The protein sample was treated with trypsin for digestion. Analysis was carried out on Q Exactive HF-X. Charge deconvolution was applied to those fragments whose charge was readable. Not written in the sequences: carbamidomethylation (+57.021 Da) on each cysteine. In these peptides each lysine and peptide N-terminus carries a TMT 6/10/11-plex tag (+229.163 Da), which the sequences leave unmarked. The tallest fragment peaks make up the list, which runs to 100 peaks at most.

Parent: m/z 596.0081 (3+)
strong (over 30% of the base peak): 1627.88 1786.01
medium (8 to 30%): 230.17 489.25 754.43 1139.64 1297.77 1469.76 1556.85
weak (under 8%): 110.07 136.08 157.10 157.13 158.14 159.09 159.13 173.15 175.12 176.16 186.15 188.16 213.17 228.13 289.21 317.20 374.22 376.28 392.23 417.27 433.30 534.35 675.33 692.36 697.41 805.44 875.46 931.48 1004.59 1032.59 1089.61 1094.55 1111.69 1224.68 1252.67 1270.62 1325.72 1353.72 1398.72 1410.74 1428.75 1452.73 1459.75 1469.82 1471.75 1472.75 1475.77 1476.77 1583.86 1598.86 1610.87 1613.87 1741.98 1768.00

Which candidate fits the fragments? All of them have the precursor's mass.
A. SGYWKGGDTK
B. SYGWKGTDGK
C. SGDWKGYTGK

SGDWKGYTGK, option C. Matched ions (b and y): 5 for A, 6 for B and 17 for C.

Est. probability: 99%
What each peak is: y1 at 376.28, y2 at 433.30, y3 at 534.35, y4 at 697.41, y5 at 754.43, y6 at 1111.69, y7 at 1297.77, y9 at 1469.82, b1 at 317.20, b2 at 374.22, b3 at 489.25, b4 at 675.33, b5 at 1032.59, b6 at 1089.61, b7 at 1252.67, b8 at 1353.72, b9 at 1410.74, a1 at 289.21, a5 at 1004.59, a7 at 1224.68, a8 at 1325.72, parent at 1786.01, imm Y at 136.08, imm W at 159.09, tag ion at 230.17